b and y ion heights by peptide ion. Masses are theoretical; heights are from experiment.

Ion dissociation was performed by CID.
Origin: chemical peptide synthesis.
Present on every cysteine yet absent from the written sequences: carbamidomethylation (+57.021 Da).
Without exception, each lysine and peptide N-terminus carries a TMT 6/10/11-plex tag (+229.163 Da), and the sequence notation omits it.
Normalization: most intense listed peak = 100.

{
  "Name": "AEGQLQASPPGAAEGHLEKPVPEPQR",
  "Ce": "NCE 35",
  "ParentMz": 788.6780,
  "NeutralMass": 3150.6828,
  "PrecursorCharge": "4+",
  "peaks": {"713.390": [100, "y18+++"], "1069.581": [42, "y18++"], "1014.542": [19, "b8+"], "1021.055": [19, "y17++"], "615.330": [14, "b4+"], "742.401": [13, "y19+++"], "1113.097": [11, "y19++"], "1148.616": [7, "y20++"], "728.414": [6, "b5+"], "856.473": [4, "b6+"], "927.510": [4, "b7+"], "766.080": [3, "y20+++"], "777.422": [3, "b19+++"], "908.499": [3, "y14++"], "808.460": [2, "y12++"], "822.447": [2, "y7+"], "842.795": [2, "b21+++"], "918.161": [2, "b23+++"], "972.529": [2, "y16++"], "400.230": [1, "y3+"], "430.250": [1, "b2+"], "487.271": [1, "b3+"], "590.356": [1, "y8++"], "626.326": [1, "y5+"], "779.949": [1, "y11++"], "872.981": [1, "y13++"]}
}

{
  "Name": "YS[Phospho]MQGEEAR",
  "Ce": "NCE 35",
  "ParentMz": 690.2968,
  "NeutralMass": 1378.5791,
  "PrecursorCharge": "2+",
  "peaks": {"820.362": [100, "y7+"], "246.156": [43, "y2+"], "1134.438": [39, "b7+"], "561.263": [27, "y5+"], "375.199": [23, "y3+"], "819.331": [22, "b4+"], "1005.395": [20, "b6+"], "393.234": [19, "b1+"], "560.232": [13, "b2+"], "1205.475": [12, "b8+"], "504.241": [7, "y4+"], "987.360": [6, "y8+"], "876.352": [5, "b5+"]}
}

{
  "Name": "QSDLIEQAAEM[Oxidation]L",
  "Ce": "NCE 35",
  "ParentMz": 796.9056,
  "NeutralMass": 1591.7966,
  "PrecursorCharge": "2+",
  "peaks": {"1114.594": [100, "b8+"], "786.456": [71, "b5+"], "1185.631": [69, "b9+"], "1043.557": [66, "b7+"], "1314.674": [66, "b10+"], "915.498": [56, "b6+"], "678.313": [51, "y6+"], "550.254": [34, "y5+"], "807.355": [31, "y7+"], "279.137": [29, "y2+"], "479.217": [27, "y4+"], "408.180": [22, "y3+"], "673.372": [22, "b4+"], "920.439": [14, "y8+"], "358.229": [5, "b1+"], "560.288": [5, "b3+"], "445.261": [3, "b2+"], "1033.523": [3, "y9+"], "1235.582": [3, "y11+"], "1148.550": [2, "y10+"]}
}

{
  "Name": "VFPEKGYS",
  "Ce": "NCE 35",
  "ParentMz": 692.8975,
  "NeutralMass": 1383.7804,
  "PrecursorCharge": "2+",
  "peaks": {"909.488": [100, "y6+"], "1056.556": [83, "y7+"], "640.376": [76, "b7++"], "329.239": [54, "b1+"], "476.307": [52, "b2+"], "683.393": [43, "y4+"], "558.845": [27, "b6++"], "530.334": [23, "b5++"], "702.402": [15, "b4+"], "528.782": [13, "y7++"], "812.435": [6, "y5+"], "455.248": [4, "y6++"], "573.360": [4, "b3+"]}
}

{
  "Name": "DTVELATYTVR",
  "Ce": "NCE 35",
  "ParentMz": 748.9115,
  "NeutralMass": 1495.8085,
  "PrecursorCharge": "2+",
  "peaks": {"674.356": [100, "b4+"], "823.467": [74, "y7+"], "1152.626": [66, "y10+"], "858.477": [64, "b6+"], "952.510": [55, "y8+"], "345.197": [53, "b1+"], "787.440": [47, "b5+"], "710.383": [43, "y6+"], "959.525": [38, "b7+"], "1051.578": [38, "y9+"], "446.245": [30, "b2+"], "545.313": [28, "b3+"], "639.346": [25, "y5+"], "1223.636": [15, "b9+"], "538.298": [11, "y4+"], "1122.588": [11, "b8+"], "1322.704": [11, "b10+"], "274.187": [6, "y2+"], "375.235": [6, "y3+"]}
}

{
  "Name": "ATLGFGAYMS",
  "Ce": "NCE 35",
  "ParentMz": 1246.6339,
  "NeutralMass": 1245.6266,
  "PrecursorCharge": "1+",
  "peaks": {"1141.591": [100, "b9+"], "1010.551": [97, "b8+"], "847.488": [61, "b7+"], "776.450": [29, "b6+"], "719.429": [25, "b5+"], "572.361": [18, "b4+"], "515.339": [15, "b3+"], "402.255": [6, "b2+"], "946.434": [3, "y9+"], "471.191": [2, "y4+"], "675.281": [2, "y6+"], "732.302": [2, "y7+"], "845.386": [1, "y8+"]}
}

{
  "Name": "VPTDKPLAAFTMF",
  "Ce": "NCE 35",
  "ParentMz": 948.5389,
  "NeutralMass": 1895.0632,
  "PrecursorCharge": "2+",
  "peaks": {"642.366": [100, "b4+"], "749.955": [99, "b10++"], "1254.712": [87, "y9+"], "800.401": [86, "y7+"], "1567.839": [82, "y12+"], "640.903": [59, "b8++"], "676.421": [53, "b9++"], "865.999": [49, "b12++"], "329.239": [45, "b1+"], "735.897": [25, "y11++"], "605.384": [22, "b7++"], "999.624": [18, "b5+"], "784.423": [13, "y12++"], "897.454": [9, "y8+"], "1209.761": [7, "b7+"], "1280.798": [7, "b8+"], "1351.835": [7, "b9+"], "527.339": [3, "b3+"], "548.842": [3, "b6++"], "1498.903": [3, "b10+"], "545.243": [2, "y4+"], "627.860": [2, "y9++"], "1096.677": [2, "b6+"], "1369.739": [2, "y10+"], "1470.786": [2, "y11+"], "426.291": [1, "b2+"]}
}

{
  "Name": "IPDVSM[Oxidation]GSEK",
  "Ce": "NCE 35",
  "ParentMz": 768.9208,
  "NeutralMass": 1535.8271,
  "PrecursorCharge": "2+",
  "peaks": {"1194.587": [100, "y9+"], "343.254": [54, "b1+"], "555.334": [48, "b3+"], "982.508": [37, "y7+"], "597.797": [21, "y9++"], "376.276": [11, "y1+"], "883.439": [10, "y6+"], "649.372": [9, "y4+"], "654.402": [8, "b4+"], "1161.566": [7, "b9+"], "1097.535": [5, "y8+"], "741.434": [4, "b5+"], "505.318": [3, "y2+"], "796.407": [3, "y5+"], "592.350": [2, "y3+"], "888.470": [2, "b6+"], "945.491": [1, "b7+"], "1032.523": [1, "b8+"]}
}

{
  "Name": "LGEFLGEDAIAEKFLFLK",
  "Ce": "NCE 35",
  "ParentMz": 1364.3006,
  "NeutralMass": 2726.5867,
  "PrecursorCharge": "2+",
  "peaks": {"1638.039": [100, "y10+"], "1090.562": [98, "b8+"], "1453.918": [46, "y8+"], "1120.124": [36, "b16++"], "1046.590": [34, "b15++"], "819.523": [29, "y10++"], "1274.683": [29, "b10+"], "1939.130": [29, "y13+"], "1253.839": [24, "y6+"], "1176.666": [22, "b17++"], "1753.066": [22, "y11+"], "676.387": [21, "b4+"], "1193.177": [20, "y17++"], "1474.763": [20, "b12+"], "975.535": [19, "b7+"], "1100.145": [19, "y15++"], "1161.599": [19, "b9+"], "529.318": [18, "b3+"], "1345.720": [18, "b11+"], "789.471": [17, "b5+"], "896.581": [17, "y5+"], "636.428": [16, "y3+"], "970.069": [14, "y13++"], "1979.089": [13, "b14+"], "1832.021": [12, "b13+"], "489.360": [11, "y2+"], "1382.881": [11, "y7+"], "1567.002": [11, "y9+"], "749.512": [10, "y4+"], "990.048": [9, "b14++"], "846.492": [7, "b6+"], "916.514": [6, "b13++"], "1882.109": [5, "y12+"], "1026.611": [4, "y14++"], "1164.666": [4, "y16++"], "877.037": [3, "y11++"], "941.558": [2, "y12++"]}
}

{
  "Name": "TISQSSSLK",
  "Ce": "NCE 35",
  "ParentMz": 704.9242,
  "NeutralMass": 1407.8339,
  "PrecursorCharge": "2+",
  "peaks": {"965.547": [100, "y7+"], "376.276": [55, "y1+"], "750.456": [50, "y5+"], "1078.631": [47, "y8+"], "659.393": [38, "b4+"], "331.218": [34, "b1+"], "444.302": [34, "b2+"], "663.424": [32, "y4+"], "489.360": [26, "y2+"], "1033.573": [25, "b8+"], "920.489": [23, "b7+"], "576.392": [22, "y3+"], "531.334": [20, "b3+"], "878.514": [19, "y6+"], "746.425": [17, "b5+"], "833.457": [16, "b6+"], "539.819": [10, "y8++"], "332.216": [3, "y4++"], "439.761": [2, "y6++"], "483.277": [1, "y7++"]}
}

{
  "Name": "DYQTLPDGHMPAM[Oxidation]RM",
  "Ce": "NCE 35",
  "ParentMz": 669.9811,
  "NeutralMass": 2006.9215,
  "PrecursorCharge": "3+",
  "peaks": {"621.285": [100, "y5+"], "628.809": [89, "b9++"], "850.451": [63, "b5+"], "694.329": [46, "b10++"], "737.367": [30, "b4+"], "752.325": [28, "y6+"], "579.746": [24, "y10++"], "851.892": [24, "b13++"], "636.319": [20, "b3+"], "1062.531": [20, "b7+"], "832.373": [17, "y14++"], "1158.485": [15, "y10+"], "1119.552": [13, "b8+"], "345.197": [9, "b1+"], "508.260": [6, "b2+"], "778.374": [6, "b12++"], "445.196": [4, "y7++"], "889.384": [4, "y7+"], "946.406": [4, "y8+"], "1061.432": [4, "y9+"], "524.232": [2, "y4+"], "686.812": [2, "y12++"], "742.856": [2, "b11++"], "750.841": [2, "y13++"], "947.504": [2, "b6+"]}
}

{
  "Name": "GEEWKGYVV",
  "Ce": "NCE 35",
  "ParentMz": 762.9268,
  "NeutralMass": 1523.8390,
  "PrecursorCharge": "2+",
  "peaks": {"704.387": [100, "b8++"], "654.853": [99, "b7++"], "545.277": [39, "b3+"], "573.321": [17, "b6++"], "980.577": [11, "y6+"], "416.234": [7, "b2+"], "731.356": [5, "b4+"], "794.497": [5, "y5+"], "1109.619": [5, "y7+"], "287.192": [2, "b1+"], "1238.662": [1, "y8+"]}
}

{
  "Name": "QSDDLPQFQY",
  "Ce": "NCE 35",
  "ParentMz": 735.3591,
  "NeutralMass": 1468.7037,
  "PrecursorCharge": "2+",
  "peaks": {"788.399": [100, "b5+"], "682.320": [66, "y5+"], "1013.510": [18, "b7+"], "1160.578": [14, "b8+"], "675.315": [5, "b4+"], "310.140": [4, "y2+"], "457.208": [4, "y3+"], "795.404": [3, "y6+"], "560.288": [2, "b3+"], "358.229": [1, "b1+"], "585.267": [1, "y4+"], "885.452": [1, "b6+"]}
}

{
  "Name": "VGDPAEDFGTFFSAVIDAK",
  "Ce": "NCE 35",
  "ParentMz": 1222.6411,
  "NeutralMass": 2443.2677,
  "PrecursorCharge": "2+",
  "peaks": {"501.287": [100, "b3+"], "1943.995": [85, "y16+"], "1531.836": [40, "y12+"], "913.446": [38, "b7+"], "447.313": [33, "y2+"], "1997.969": [28, "b17+"], "932.561": [11, "y7+"], "1646.863": [11, "y13+"], "675.424": [10, "y4+"], "1079.630": [10, "y8+"], "1384.767": [10, "y11+"], "562.340": [9, "y3+"], "1769.858": [9, "b15+"], "798.419": [8, "b6+"], "1060.515": [7, "b8+"], "1365.652": [7, "b11+"], "1512.721": [7, "b12+"], "774.492": [6, "y5+"], "1882.943": [6, "b16+"], "845.529": [5, "y6+"], "1670.790": [5, "b14+"], "376.276": [4, "y1+"], "669.377": [4, "b5+"], "1117.536": [4, "b9+"], "1327.746": [4, "y10+"], "1775.905": [4, "y14+"], "386.260": [3, "b2+"], "1226.698": [3, "y9+"], "1599.753": [3, "b13+"], "598.340": [1, "b4+"], "972.501": [1, "y16++"]}
}